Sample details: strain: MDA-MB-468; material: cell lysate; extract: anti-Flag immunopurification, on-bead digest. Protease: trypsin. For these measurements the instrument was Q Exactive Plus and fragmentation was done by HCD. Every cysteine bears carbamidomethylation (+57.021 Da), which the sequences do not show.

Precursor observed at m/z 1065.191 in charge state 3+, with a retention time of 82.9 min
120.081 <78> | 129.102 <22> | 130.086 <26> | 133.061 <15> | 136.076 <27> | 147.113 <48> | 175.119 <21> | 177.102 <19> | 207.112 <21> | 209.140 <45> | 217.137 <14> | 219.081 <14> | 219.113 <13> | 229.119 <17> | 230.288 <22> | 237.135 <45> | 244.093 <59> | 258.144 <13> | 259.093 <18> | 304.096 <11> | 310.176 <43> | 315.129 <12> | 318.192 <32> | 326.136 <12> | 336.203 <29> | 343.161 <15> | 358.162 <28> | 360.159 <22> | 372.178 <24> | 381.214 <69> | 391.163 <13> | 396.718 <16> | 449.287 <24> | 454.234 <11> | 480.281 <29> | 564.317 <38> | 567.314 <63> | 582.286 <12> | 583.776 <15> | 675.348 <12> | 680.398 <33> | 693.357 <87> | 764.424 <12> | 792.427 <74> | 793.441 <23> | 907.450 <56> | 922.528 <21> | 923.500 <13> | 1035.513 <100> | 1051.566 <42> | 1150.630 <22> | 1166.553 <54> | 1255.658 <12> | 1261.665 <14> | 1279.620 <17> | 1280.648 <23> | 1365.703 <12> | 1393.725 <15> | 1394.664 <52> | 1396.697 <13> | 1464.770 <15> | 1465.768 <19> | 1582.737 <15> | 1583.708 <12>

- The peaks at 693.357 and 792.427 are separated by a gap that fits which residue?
  The gap comes to 99.070. The residue that fits is valine (V), residue mass 99.068.

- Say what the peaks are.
  * 1035.513 = b9
* 693.357 = b6
* 120.081 = imm. F
* 792.427 = b7
* 381.214 = y3
* 567.314 = y5
* 244.093 = internal-DQ
* 907.450 = b8
* 1166.553 = b10
* 1394.664 = b12
* 147.113 = y1
* 237.135 = b2
* 209.140 = a2
* 310.176 = y2
* 1051.566 = y9
* 564.317 = b5
* 680.398 = y6
* 318.192 = b3-H2O
* 336.203 = b3
* 480.281 = y4
* 358.162 = internal-LDE
* 136.076 = imm. Y
* 130.086 = y1-NH3
* 372.178 = internal-EEI
* 449.287 = b4
* 129.102 = y1-H2O
* 360.159 = internal-MLD
* 1150.630 = y10
* 922.528 = y8
* 1465.768 = y13 13C
* 259.093 = internal-EE
* 229.119 = internal-LD
* 396.718 = b7 2+
* 1393.725 = y12
* 1582.737 = b14
* 343.161 = internal-VDQ
* 583.776 = b10 2+
* 1464.770 = y13
* 1261.665 = y11-NH3
* 258.144 = internal-SVA
* 219.113 = internal-FA
* 391.163 = internal-GFAD
* 675.348 = b6-H2O
* 315.129 = internal-ADQ
* 454.234 = b8 2+
* 304.096 = internal-DMG

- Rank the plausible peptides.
  1) HVVLDEVDQMLDMGFADQVEEILSVAYK	firm, 99%